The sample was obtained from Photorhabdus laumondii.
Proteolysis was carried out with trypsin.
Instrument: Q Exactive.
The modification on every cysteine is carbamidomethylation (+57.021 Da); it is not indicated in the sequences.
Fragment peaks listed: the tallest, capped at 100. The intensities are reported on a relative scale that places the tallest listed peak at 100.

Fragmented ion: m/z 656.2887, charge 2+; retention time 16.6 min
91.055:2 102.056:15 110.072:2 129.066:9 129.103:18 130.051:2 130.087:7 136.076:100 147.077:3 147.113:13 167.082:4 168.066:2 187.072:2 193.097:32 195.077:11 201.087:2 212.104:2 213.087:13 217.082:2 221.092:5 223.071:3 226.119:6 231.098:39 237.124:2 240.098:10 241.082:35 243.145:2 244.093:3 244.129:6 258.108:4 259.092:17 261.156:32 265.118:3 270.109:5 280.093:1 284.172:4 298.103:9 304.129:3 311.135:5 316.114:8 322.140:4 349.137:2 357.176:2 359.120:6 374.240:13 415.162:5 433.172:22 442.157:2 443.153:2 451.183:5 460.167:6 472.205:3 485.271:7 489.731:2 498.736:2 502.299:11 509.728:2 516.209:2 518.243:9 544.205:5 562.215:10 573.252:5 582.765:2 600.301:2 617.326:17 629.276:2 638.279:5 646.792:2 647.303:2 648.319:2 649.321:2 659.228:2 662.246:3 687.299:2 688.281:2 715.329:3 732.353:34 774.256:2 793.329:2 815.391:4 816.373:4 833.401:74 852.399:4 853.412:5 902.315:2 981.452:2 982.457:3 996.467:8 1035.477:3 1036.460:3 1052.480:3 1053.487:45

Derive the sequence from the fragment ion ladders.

For precursor m/z 656.2887 and charge 2+: neutral mass 1310.563 Da.

Starting from water plus a proton (19.018), the y series reads from the C-terminus:
y1 147.113: +128.095 = K
y2 261.156: +114.043 = N
y3 374.240: +113.084 = L/I
y4 502.299: +128.059 = Q
y5 617.326: +115.027 = D
y6 732.353: +115.027 = D
y7 833.401: +101.048 = T
y8 996.467: +163.066 = Y
y9 1053.487: +57.020 = G
MH+ exceeds the last y ion by 258.08, corresponding to a gap consistent with E + E

b-ion ladder, read starting at the N-terminus, from a single proton (1.007):
b2 259.092: +258.085 = a gap consistent with E + E
b3 316.114: +57.022 = G

That gives (258.085 Da)GYTDDQLNK; these steps do not settle the rest. Each L may be isoleucine.

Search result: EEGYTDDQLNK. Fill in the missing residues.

258.085: EE, 258.085 by calculation
Peptide mass: 1310.563 Da (calculated).

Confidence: very strong
Annotated peaks: 102.06 = a1; 129.10 = y1-18; 130.09 = y1-17; 136.08 = imm Y; 147.11 = y1; 187.07 = int(EG); 193.10 = int(GY-28); 217.08 = int(TD); 221.09 = int(GY); 231.10 = a2; 237.12 = int(YT-28); 241.08 = b2-18; 243.15 = y2-18; 244.09 = int(DQ); 244.13 = y2-17; 259.09 = b2; 261.16 = y2; 265.12 = int(YT); 298.10 = b3-18; 304.13 = int(GYT-18); 316.11 = b3; 322.14 = int(GYT); 357.18 = int(DQL); 359.12 = int(DDQ); 374.24 = y3; 451.18 = int(EGYT); 460.17 = int(TDDQ); 472.21 = int(DDQL); 485.27 = y4-17; 489.73 = y8-18^2; 498.74 = y8^2; 502.30 = y4; 518.24 = y9-18^2; 562.22 = b5-18; 582.77 = y10-18^2; 600.30 = y5-17; 617.33 = y5; 715.33 = y6-17; 732.35 = y6; 815.39 = y7-18; 816.37 = y7-17; 833.40 = y7; 996.47 = y8; 1035.48 = y9-18; 1036.46 = y9-17; 1053.49 = y9